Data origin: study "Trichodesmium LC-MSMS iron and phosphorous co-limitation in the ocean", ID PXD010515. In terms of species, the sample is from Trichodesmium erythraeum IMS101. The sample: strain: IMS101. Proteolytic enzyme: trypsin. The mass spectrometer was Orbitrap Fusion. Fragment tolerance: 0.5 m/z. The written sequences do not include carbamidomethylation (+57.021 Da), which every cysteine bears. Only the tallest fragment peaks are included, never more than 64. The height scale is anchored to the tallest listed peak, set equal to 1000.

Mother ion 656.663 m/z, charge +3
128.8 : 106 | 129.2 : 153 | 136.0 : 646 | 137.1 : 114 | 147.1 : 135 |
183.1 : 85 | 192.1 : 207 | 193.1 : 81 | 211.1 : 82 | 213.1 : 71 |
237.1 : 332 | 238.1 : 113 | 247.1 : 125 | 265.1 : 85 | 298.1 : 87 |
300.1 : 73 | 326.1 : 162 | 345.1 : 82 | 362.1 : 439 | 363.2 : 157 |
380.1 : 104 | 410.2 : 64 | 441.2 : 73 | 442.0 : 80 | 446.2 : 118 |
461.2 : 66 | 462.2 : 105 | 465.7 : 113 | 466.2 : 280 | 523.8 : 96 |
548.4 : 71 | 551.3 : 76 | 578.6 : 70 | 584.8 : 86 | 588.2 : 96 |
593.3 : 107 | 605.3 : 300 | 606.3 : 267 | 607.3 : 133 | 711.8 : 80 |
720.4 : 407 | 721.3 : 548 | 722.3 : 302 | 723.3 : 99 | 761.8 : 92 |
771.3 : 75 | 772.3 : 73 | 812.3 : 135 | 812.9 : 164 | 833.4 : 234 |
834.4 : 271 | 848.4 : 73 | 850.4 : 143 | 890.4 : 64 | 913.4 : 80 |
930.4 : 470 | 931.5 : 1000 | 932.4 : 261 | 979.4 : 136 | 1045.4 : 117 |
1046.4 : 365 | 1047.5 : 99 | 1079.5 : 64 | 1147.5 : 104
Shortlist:
#1 TDKTTLTEVEKEANSSSK (confidence 99%)
Molecular formula: C80H138N22O35; Calculated monoisotopic mass: 1966.9695 Da; Share of listed intensity explained: 18%; Bonds covered: 10 of 17; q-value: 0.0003; Order not fixed by the main ion series: T1-D2, L6-E8, A13-S17
Marked peaks: y1-H2O 129.2, y1 147.1, b3 345.1, y7++ 362.1, b4 446.2, y16+++ 584.8, y6 593.3, y13++ 711.8, y14++ 761.8, y15++ 812.9, y8-NH3 833.4, y8 850.4, b8 890.4, y9 979.4